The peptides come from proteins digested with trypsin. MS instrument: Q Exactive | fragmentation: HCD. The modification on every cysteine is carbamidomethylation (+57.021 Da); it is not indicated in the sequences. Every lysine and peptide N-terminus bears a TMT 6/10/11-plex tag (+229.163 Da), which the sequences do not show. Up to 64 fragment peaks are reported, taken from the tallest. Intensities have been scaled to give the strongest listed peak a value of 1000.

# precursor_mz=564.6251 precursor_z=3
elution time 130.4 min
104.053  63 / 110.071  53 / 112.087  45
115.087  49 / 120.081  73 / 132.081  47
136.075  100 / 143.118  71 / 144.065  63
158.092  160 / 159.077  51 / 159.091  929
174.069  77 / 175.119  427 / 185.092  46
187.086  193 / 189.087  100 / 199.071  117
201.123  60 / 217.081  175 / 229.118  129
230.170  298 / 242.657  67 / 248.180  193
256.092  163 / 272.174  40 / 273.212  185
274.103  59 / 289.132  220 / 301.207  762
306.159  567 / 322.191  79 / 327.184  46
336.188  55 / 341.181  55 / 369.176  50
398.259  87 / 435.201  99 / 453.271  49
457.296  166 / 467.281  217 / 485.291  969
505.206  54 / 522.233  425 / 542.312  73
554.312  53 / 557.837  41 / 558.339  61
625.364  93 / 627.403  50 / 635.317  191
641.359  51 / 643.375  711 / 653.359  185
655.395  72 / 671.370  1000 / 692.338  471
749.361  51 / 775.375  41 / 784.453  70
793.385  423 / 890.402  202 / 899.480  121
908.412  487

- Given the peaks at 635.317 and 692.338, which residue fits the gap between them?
  The spacing comes out at 57.021. That corresponds to glycine (G), residue mass 57.021.

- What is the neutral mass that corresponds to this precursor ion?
  Take the m/z, subtract 1.00728, multiply what remains by 3, and you get 1690.853 Da.

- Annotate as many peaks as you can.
  104.053: M immonium, 112.087: R-NH3 immonium, 158.092: y1-NH3, 159.077: TG internal, 159.091: W immonium, 175.119: y1, 185.092: PS internal, 189.087: DT-CO internal, 199.071: DT-H2O internal, 201.123: LS internal, 217.081: DT internal, 229.118: ID internal, 230.170: cleaved tag, 256.092: DTG-H2O internal, 273.212: a1, 274.103: DTG internal, 289.132: y2-NH3, 301.207: b1, 306.159: y2, 398.259: b2, 435.201: y3, 457.296: a3, 467.281: b3-H2O, 485.291: b3, 505.206: y4-NH3, 522.233: y4, 635.317: y5, 643.375: a4, 653.359: b4-H2O, 671.370: b4, 692.338: y6, 775.375: y7-H2O, 784.453: b5, 793.385: y7, 890.402: y8-H2O, 899.480: b6, 908.412: y8

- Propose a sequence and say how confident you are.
  APSWIDTGLSEMR, probability 0.99